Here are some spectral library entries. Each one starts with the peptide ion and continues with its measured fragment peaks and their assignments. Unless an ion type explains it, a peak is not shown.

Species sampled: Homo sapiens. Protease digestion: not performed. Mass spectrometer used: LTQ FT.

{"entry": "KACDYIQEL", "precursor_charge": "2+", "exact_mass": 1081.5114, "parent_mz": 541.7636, "mz": [951.4240, 822.3803, 694.3229, 581.2375, 243.1333, 200.1391, 136.0754, 132.1018], "intensity": [66, 97, 75, 62, 100, 21, 99, 47], "annotation": ["b8+", "b7+", "b6+", "b5+", "y2-H2O+", "b2+", "imm. Y", "y1+"]}
Conf.: 99%